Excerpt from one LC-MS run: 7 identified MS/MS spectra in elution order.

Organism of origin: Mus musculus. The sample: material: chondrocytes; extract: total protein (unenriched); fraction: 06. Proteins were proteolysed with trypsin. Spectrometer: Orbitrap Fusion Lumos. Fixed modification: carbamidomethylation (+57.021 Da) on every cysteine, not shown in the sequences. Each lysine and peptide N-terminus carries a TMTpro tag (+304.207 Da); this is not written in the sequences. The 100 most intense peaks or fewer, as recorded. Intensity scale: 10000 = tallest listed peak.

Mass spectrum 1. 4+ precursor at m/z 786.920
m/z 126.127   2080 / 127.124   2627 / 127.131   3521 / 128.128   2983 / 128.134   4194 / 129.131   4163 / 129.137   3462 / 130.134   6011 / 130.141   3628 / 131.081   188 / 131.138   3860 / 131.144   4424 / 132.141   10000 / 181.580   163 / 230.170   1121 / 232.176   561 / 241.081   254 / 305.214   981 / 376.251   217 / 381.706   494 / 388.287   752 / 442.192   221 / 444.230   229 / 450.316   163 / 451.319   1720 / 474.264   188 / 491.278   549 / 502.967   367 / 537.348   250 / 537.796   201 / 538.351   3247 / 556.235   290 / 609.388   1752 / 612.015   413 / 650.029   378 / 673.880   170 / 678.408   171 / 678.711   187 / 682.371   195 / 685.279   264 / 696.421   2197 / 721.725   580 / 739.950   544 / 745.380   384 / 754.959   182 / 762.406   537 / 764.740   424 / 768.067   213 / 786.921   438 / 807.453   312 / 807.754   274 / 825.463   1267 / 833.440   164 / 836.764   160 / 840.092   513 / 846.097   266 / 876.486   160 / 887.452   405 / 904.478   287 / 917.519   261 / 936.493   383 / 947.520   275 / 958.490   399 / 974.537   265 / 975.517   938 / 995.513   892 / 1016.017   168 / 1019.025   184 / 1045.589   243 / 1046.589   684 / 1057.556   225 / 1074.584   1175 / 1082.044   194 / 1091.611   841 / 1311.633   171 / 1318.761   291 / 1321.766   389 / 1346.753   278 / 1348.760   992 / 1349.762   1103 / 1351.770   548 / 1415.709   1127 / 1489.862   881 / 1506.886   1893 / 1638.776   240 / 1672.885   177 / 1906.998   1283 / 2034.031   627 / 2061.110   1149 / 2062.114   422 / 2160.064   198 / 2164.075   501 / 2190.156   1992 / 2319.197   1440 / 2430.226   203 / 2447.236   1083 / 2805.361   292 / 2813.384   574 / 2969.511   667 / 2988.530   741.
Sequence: ADRDAAAVKPTENNEEESASK [almost certain, 99%]
Peak labels: y1 451.319 | y2 538.351 | y3 609.388 | y4 696.421 | y5 825.463 | y9 1311.633 | y12 1638.776 | b1 376.251 | b2 491.278 | b4 762.406 | b4++ 381.706 | b5 833.440 | b6 904.478 | b7 975.517 | b8 1074.584 | b8++ 537.796 | b9 1506.886 | b9+++ 502.967 | b12++ 917.519 | b12+++ 612.015 | b13++ 974.537 | b13+++ 650.029 | b18+++ 846.097 | y4-H2O 678.408 | y5-H2O 807.453 | y6-H2O 936.493 | b4-NH3 745.380 | b6-NH3 887.452 | b6-NH3++ 444.230 | b7-NH3 958.490 | b8-NH3 1057.556 | b9-NH3 1489.862 | a6 876.486 | a7 947.520 | a8 1046.589 | prec++++ 786.921 | int(PTEN) 442.192 | int(PTENN) 556.235 | int(PTENNE) 685.279 | whole tag 305.214 | reporter ion 126.127 | reporter ion 127.124 | reporter ion 127.131 | reporter ion 128.128 | reporter ion 128.134 | reporter ion 129.131 | reporter ion 129.137 | reporter ion 130.134 | reporter ion 130.141 | reporter ion 131.138 | reporter ion 131.144 | reporter ion 132.141

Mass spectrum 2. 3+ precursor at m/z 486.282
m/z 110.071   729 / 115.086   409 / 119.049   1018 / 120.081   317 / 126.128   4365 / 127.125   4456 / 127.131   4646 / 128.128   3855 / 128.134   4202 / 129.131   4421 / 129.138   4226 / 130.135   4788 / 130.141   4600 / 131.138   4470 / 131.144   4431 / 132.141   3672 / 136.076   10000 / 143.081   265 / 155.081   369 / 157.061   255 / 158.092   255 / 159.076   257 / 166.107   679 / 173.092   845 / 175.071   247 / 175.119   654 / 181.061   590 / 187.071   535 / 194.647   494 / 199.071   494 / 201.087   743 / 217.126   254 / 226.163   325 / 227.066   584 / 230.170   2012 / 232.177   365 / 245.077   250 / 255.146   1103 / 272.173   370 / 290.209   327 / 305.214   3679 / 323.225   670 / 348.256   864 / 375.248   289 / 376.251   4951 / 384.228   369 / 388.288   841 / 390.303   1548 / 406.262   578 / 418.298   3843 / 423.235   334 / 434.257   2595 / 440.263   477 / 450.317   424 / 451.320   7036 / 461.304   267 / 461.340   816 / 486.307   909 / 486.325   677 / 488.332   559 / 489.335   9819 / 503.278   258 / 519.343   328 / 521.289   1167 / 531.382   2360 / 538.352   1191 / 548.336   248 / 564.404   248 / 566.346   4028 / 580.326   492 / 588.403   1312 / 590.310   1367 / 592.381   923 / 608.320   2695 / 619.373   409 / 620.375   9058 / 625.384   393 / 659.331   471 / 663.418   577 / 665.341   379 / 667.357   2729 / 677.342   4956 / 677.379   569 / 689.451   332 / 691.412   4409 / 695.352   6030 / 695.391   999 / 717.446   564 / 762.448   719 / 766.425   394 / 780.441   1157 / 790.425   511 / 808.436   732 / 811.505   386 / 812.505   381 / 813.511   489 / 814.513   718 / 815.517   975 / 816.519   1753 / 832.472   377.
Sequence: ALMAAEDK [almost certain, 99%]
Peak labels: y1 451.320 | y1++ 226.163 | y2 566.346 | y3 695.391 | y4 766.425 | b1 376.251 | b2 489.335 | b3 620.375 | b4 691.412 | b5 762.448 | y2-H2O 548.336 | y3-H2O 677.379 | a1 348.256 | a2 461.340 | a3 592.381 | a4 663.418 | whole tag 305.214 | reporter ion 126.128 | reporter ion 127.125 | reporter ion 127.131 | reporter ion 128.128 | reporter ion 128.134 | reporter ion 129.131 | reporter ion 129.138 | reporter ion 130.135 | reporter ion 130.141 | reporter ion 131.138 | reporter ion 131.144 | reporter ion 132.141

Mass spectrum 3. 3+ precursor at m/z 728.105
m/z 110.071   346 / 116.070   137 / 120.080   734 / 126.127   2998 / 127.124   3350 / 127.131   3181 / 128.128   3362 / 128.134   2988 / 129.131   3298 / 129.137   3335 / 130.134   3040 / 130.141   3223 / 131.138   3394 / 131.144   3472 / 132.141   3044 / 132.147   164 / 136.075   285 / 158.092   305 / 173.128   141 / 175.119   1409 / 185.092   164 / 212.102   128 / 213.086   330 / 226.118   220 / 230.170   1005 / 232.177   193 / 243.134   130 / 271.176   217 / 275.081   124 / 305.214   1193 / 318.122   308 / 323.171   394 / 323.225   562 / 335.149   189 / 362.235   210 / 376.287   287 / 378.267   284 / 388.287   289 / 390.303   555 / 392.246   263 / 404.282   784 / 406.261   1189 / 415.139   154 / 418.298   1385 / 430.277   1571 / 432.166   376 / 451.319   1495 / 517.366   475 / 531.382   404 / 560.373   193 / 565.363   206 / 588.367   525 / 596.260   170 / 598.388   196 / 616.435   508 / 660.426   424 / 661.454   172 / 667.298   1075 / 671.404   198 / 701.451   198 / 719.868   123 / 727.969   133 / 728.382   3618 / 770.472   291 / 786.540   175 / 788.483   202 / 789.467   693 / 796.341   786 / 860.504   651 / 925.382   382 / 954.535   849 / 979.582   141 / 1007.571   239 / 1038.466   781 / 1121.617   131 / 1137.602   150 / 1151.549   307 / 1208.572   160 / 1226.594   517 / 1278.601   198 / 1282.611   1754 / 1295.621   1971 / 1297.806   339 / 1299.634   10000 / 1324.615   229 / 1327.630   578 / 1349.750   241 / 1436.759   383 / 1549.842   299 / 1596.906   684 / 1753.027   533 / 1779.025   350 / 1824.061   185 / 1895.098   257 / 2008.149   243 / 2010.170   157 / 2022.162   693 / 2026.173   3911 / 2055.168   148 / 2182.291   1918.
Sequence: VLVLGATNRPQALDAALR [almost certain, 99%]
Peak labels: y1 175.119 | y4 430.277 | y9 954.535 | y17 1779.025 | b1 404.282 | b2 517.366 | b3 616.435 | b5 786.540 | b14 1753.027 | b15 1824.061 | b16 1895.098 | y1-NH3 158.092 | y2-NH3 271.176 | y14-NH3 1436.759 | y15-NH3 1549.842 | a1 376.287 | prec 2182.291 | whole tag 305.214 | reporter ion 126.127 | reporter ion 127.124 | reporter ion 127.131 | reporter ion 128.128 | reporter ion 128.134 | reporter ion 129.131 | reporter ion 129.137 | reporter ion 130.134 | reporter ion 130.141 | reporter ion 131.138 | reporter ion 131.144 | reporter ion 132.141 | reporter ion 132.147

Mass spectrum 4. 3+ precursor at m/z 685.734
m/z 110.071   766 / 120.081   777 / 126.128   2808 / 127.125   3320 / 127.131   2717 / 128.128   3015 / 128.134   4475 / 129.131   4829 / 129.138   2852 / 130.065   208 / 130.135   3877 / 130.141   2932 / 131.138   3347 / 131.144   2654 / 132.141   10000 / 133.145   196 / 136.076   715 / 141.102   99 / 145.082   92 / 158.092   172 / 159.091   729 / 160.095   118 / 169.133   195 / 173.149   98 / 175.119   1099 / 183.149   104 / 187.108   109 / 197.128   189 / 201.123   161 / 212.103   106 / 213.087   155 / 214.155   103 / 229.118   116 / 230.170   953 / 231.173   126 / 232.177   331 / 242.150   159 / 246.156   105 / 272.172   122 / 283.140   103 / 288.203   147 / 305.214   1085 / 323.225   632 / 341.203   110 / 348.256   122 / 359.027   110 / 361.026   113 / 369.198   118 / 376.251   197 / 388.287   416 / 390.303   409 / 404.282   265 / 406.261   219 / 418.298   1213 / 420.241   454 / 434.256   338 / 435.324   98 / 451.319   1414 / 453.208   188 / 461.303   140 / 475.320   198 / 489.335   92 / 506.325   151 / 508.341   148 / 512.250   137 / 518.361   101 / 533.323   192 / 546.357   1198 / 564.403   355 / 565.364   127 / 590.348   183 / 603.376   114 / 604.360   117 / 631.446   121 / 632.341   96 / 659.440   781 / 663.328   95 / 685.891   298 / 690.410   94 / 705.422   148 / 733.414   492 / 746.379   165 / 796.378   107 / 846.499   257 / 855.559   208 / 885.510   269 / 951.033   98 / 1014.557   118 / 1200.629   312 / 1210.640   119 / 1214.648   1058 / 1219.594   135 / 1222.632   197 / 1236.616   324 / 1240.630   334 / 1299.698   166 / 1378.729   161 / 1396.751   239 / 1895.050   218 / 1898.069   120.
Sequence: LQLPVWEYKDR [almost certain, 99%]
Peak labels: y1 175.119 | y4 885.510 | y5 1014.557 | y6 1200.629 | y7 1299.698 | y8 1396.751 | b1 418.298 | b2 546.357 | b3 659.440 | b5 855.559 | y1-NH3 158.092 | y3-NH3 705.422 | y4-H2O++ 434.256 | y8-H2O 1378.729 | a1 390.303 | a2 518.361 | a3 631.446 | int(PVWE) 512.250 | imm. Y 136.076 | imm. W 159.091 | whole tag 305.214 | reporter ion 126.128 | reporter ion 127.125 | reporter ion 127.131 | reporter ion 128.128 | reporter ion 128.134 | reporter ion 129.131 | reporter ion 129.138 | reporter ion 130.135 | reporter ion 130.141 | reporter ion 131.138 | reporter ion 131.144 | reporter ion 132.141 | reporter ion 133.145 | imm. W isotope 160.095

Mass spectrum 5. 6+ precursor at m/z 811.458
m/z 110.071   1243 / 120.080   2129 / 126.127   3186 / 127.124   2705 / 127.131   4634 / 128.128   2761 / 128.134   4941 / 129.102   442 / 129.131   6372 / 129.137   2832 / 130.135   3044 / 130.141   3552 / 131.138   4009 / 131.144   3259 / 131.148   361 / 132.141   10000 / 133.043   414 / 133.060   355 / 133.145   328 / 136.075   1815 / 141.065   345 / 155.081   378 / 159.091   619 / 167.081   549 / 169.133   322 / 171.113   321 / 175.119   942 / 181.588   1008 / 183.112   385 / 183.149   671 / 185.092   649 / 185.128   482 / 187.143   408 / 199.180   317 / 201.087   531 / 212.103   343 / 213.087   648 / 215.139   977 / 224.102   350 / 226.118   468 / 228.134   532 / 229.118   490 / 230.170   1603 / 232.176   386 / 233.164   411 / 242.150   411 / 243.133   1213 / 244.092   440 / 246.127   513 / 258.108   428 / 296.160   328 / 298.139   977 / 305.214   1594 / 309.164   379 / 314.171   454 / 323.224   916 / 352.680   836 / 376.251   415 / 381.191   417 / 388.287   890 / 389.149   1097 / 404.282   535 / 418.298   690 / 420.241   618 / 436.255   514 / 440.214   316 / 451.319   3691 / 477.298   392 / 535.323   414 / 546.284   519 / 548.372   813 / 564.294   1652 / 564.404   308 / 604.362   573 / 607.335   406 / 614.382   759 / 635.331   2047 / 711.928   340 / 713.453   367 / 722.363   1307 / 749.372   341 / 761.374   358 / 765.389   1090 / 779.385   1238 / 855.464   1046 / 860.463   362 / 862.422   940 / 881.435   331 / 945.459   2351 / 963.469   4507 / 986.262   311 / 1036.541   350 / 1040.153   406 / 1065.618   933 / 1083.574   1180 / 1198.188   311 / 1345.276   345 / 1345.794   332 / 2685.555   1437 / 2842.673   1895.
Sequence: DGSASGTTLLEALDCILPPTRPTDKPLRLPLQDVYK [highly likely, 90%]
Peak labels: y1 451.319 | y2 614.382 | y3 713.453 | y19 2842.673 | b1 420.241 | b3 564.294 | b4 635.331 | b5 722.363 | b6 779.385 | b3-H2O 546.284 | b6-H2O 761.374 | b7-H2O 862.422 | b8-H2O 963.469 | a4 607.335 | int(PPT) 296.160 | int(LEA) 314.171 | int(LDC) 389.149 | imm. C(cam) 133.043 | imm. Y 136.075 | whole tag 305.214 | reporter ion 126.127 | reporter ion 127.124 | reporter ion 127.131 | reporter ion 128.128 | reporter ion 128.134 | reporter ion 129.131 | reporter ion 129.137 | reporter ion 130.135 | reporter ion 130.141 | reporter ion 131.138 | reporter ion 131.144 | reporter ion 131.148 | reporter ion 132.141 | reporter ion 133.145

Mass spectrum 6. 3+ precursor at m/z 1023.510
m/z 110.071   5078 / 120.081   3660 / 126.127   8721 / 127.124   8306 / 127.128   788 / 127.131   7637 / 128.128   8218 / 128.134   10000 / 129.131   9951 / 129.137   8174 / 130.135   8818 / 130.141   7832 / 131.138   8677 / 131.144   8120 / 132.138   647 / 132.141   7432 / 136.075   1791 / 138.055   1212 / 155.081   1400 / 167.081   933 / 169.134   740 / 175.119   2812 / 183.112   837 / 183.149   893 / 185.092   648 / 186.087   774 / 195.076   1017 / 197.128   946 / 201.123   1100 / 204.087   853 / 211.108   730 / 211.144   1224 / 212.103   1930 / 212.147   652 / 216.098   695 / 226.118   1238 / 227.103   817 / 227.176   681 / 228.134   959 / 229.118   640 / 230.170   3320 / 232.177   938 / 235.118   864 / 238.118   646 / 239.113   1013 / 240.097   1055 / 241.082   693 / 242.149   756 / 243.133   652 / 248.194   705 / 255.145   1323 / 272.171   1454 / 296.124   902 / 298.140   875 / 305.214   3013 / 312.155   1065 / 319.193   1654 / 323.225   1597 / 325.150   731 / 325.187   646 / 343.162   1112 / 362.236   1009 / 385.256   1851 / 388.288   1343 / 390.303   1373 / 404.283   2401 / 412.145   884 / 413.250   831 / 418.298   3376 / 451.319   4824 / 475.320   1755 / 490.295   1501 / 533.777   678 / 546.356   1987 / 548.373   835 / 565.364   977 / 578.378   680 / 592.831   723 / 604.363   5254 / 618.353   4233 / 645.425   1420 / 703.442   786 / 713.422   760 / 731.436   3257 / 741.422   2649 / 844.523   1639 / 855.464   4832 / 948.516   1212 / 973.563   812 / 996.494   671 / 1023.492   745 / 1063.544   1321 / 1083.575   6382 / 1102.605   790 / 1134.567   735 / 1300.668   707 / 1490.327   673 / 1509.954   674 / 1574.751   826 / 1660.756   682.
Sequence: GQQLLEEVTQGDM(+15.99)NAADTFLSDLPR [almost certain, 99%]
Peak labels: y1 175.119 | y2 272.171 | y3 385.256 | y8 948.516 | y9 1063.544 | b1 362.236 | b2 490.295 | b3 618.353 | b4 731.436 | b5 844.523 | b6 973.563 | b7 1102.605 | y2-NH3 255.145 | y15-CH4SO 1574.751 | b4-H2O 713.422 | a4 703.442 | imm. F 120.081 | whole tag 305.214 | reporter ion 126.127 | reporter ion 127.124 | reporter ion 127.128 | reporter ion 127.131 | reporter ion 128.128 | reporter ion 128.134 | reporter ion 129.131 | reporter ion 129.137 | reporter ion 130.135 | reporter ion 130.141 | reporter ion 131.138 | reporter ion 131.144 | reporter ion 132.138 | reporter ion 132.141

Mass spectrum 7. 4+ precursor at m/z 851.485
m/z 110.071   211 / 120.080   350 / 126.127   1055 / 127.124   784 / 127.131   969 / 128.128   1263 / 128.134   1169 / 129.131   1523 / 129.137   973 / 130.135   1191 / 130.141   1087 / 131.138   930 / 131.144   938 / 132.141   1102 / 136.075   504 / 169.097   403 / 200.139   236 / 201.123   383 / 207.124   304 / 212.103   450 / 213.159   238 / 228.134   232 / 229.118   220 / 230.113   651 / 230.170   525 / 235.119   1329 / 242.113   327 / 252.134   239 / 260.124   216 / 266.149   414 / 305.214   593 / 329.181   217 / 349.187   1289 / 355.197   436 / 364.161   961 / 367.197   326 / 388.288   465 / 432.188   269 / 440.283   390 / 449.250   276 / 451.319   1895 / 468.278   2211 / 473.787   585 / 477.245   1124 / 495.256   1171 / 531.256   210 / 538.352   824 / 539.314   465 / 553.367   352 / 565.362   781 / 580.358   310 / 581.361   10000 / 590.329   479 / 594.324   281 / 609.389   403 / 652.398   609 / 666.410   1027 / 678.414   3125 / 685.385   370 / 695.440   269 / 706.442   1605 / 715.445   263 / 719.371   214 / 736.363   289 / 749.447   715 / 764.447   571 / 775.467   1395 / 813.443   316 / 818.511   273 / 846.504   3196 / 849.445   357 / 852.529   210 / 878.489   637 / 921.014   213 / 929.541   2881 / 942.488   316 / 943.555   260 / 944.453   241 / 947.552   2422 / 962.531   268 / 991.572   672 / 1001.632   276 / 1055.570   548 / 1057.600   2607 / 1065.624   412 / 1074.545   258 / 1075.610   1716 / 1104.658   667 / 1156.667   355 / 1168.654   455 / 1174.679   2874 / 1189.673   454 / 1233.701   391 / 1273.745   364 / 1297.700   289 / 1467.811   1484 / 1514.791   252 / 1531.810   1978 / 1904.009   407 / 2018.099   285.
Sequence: YLPPATQVVLISATLPHEILEM(+15.99)TNK [almost certain, 99%]
Peak labels: y1 451.319 | y2 565.362 | y3 666.410 | y4 813.443 | y5 942.488 | y6 1055.570 | y7 1168.654 | y8 1297.700 | y10 1531.810 | y14 1904.009 | b1 468.278 | b2 581.361 | b3 678.414 | b4 775.467 | b5 846.504 | b6 947.552 | b7 1075.610 | b8 1174.679 | b9 1273.745 | y4-CH4SO 749.447 | y5-CH4SO 878.489 | y6-CH4SO 991.572 | y7-CH4SO 1104.658 | y8-CH4SO 1233.701 | y10-NH3 1514.791 | b6-H2O 929.541 | b7-H2O 1057.600 | b8-H2O 1156.667 | b24-H2O++ 1467.811 | a1 440.283 | a2 553.367 | a5 818.511 | int(PA) 169.097 | int(QV-CO) 200.139 | int(IS) 201.123 | int(PH-CO) 207.124 | int(TQ-H2O) 212.103 | int(VL) 213.159 | int(QV) 228.134 | int(TQ) 230.113 | int(PH) 235.119 | int(SAT-H2O) 242.113 | int(SAT) 260.124 | int(PPA) 266.149 | int(TQV) 329.181 | int(PHE) 364.161 | int(PPAT) 367.197 | int(TLPH) 449.250 | int(LPHE) 477.245 | int(PPATQ) 495.256 | int(PHEIL) 590.329 | int(PPATQV) 594.324 | int(PHEILE) 719.371 | imm. H 110.071 | imm. Y 136.075 | whole tag 305.214 | reporter ion 126.127 | reporter ion 127.124 | reporter ion 127.131 | reporter ion 128.128 | reporter ion 128.134 | reporter ion 129.131 | reporter ion 129.137 | reporter ion 130.135 | reporter ion 130.141 | reporter ion 131.138 | reporter ion 131.144 | reporter ion 132.141